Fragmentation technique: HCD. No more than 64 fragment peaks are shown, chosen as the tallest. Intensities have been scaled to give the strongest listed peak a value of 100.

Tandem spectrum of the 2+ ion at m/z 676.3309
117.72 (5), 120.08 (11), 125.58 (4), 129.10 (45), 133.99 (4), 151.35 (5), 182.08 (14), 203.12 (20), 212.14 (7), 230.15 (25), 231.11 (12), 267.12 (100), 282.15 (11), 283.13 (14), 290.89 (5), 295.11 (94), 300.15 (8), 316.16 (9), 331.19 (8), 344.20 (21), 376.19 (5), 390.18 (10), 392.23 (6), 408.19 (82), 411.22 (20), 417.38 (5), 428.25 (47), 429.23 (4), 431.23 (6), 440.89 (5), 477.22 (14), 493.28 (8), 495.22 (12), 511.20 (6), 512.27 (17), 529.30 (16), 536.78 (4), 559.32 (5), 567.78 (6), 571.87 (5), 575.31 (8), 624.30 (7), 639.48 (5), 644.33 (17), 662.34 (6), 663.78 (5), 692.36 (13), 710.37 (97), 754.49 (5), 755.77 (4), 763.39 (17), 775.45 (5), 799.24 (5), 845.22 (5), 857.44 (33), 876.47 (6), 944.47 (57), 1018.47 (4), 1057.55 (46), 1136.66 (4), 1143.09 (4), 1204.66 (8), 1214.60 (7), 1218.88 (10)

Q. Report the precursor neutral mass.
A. Mass (neutral) 1350.647 Da, computed as (m/z − 1.00728) × 2.

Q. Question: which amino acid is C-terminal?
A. Y, tyrosine.

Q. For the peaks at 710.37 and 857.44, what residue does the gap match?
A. The two peaks differ by 147.07; this matches phenylalanine (F), residue mass 147.07.

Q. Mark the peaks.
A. 120.08 = imm(F), 182.08 = y1, 212.14 = TK-H2O internal, 230.15 = TK internal, 231.11 = b2-CH4SO, 267.12 = a2, 282.15 = PTT-H2O internal, 283.13 = y2, 295.11 = b2, 300.15 = PTT internal, 344.20 = b3-CH4SO, 390.18 = b3-H2O, 408.19 = b3, 411.22 = y3, 428.25 = PTTK internal, 431.23 = b4-CH4SO, 477.22 = b4-H2O, 495.22 = b4, 512.27 = y4, 529.30 = PTTKT internal, 644.33 = p-CH4SO++, 692.36 = y6-H2O, 710.37 = y6, 857.44 = y7, 944.47 = y8, 1057.55 = y9

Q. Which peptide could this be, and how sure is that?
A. {"M(+15.99)FLSFPTTKTY": "very high"}

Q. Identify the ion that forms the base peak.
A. Assignment for m/z 267.12: a2, i.e. the first 2 residues (MF), charge 1+, minus CO.

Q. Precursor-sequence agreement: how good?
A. The error is -4.2 ppm, given a calculated m/z of 676.3338.

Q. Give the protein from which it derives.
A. Hemoglobin subunit alpha (HBA1, P69905), residues 33 to 43.

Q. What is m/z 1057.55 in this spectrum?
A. The ion y9 accounts for m/z 1057.55: the last 9 residues (LSFPTTKTY), charge 1+.